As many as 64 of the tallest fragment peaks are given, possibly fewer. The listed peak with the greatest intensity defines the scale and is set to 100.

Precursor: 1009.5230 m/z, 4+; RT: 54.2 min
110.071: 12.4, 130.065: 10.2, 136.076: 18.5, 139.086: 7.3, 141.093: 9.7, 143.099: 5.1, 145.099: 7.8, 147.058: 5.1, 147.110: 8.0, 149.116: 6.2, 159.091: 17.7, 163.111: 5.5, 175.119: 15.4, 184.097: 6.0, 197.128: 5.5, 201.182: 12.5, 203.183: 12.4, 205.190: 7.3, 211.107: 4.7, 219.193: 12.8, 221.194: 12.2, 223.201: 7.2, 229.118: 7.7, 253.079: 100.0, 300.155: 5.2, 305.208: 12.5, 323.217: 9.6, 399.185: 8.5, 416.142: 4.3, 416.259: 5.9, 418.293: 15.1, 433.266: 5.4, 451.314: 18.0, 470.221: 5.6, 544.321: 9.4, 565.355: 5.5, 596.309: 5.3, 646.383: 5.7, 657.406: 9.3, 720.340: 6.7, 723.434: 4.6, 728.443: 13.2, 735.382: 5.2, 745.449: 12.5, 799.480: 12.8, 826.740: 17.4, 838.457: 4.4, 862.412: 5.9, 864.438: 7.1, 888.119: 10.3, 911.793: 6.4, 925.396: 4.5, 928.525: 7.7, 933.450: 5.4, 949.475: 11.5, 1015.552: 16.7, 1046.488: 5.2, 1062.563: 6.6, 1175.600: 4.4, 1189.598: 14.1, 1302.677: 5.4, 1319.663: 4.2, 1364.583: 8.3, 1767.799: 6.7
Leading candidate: (itraq8)-LSDDVDLEQIAAETHGHVGADLAALC(pam)SEAALQQIR
Estimated confidence: 0.90
PTMs: an iTRAQ 8-plex tag on the N-terminus and propionamide on C26 | Backbone bonds with an ion: 18 of 34 | From protein: vesicle-fusing ATPase (C7M84_002897, A0A423TPP0) | Organism: Penaeus vannamei
Fragment assignments:
- 110.071: imm(H)
- 175.119: y1
- 300.155: internal-ADL
- 416.259: y3
- 418.293: b1
- 544.321: y4
- 657.406: y5
- 728.443: y6
- 735.382: b4
- 799.480: y7
- 826.740: b21+++
- 864.438: b22+++
- 888.119: b23+++
- 911.793: b24+++
- 928.525: y8
- 949.475: b6
- 1015.552: y9
- 1062.563: b7
- 1189.598: y10
- 1302.677: y11
- 1319.663: b9

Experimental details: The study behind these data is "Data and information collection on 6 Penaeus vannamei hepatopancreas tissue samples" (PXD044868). Organism(s): Penaeus vannamei. Sample details: material: hepatopancreas; treatment: white spot syndrome virus infection; time: 12 h post infection. The digest was prepared with trypsin. Data were collected on Q Exactive HF.